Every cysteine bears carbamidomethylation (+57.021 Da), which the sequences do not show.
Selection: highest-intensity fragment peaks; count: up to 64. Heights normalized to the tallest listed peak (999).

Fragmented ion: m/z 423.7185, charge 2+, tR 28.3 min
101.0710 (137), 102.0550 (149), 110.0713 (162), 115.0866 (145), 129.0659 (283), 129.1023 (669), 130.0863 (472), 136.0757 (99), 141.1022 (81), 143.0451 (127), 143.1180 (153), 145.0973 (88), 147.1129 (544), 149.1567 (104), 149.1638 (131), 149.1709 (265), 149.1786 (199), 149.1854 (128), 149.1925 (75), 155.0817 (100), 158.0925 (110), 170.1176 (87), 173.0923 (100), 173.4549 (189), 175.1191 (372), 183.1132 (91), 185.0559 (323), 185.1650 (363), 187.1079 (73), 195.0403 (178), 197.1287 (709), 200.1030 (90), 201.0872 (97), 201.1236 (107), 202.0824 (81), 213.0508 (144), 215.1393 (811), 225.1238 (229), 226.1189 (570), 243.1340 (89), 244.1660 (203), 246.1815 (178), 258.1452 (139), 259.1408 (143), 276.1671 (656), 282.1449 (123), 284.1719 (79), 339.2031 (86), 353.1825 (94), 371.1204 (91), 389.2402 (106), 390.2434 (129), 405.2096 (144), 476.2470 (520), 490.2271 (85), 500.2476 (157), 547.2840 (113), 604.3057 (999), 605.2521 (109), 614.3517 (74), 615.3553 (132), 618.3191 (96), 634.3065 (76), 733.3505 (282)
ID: EIGAAETR (0.99)
Calculated mass: 845.4243 Da | Share of listed intensity explained: 34% | Backbone bonds with an ion: 6 of 7 | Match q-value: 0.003 | Source protein: BD-FAE-like domain-containing protein (HMPREF0397_0259, D5RAM4) | Protein positions: 215-222 | Protein's organism: Fusobacterium nucleatum | Observed mass: 845.422 Da
Fragment annotation: 175.1191 [y1]; 276.1671 [y2]; 405.2096 [y3]; 476.2470 [y4]; 547.2840 [y5]; 604.3057 [y6]; 243.1340 [b2]; 158.0925 [y1-NH3]; 259.1408 [y2-NH3]; 225.1238 [b2-H2O]; 282.1449 [b3-H2O]; 353.1825 [b4-H2O]; 102.0550 [a1]; 215.1393 [a2]; 200.1030 [int GAA]

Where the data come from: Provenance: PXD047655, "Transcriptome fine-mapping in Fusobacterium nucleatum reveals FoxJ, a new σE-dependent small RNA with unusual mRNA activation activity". Sample origin: Fusobacterium nucleatum subsp. nucleatum ATCC 23726. Recorded for this sample: strain: ATCC 23726; material: cells; genome: NZ_CP028109.1. Enzyme used for proteolysis: trypsin. Instrument used: Orbitrap Fusion. Fragmentation used: HCD.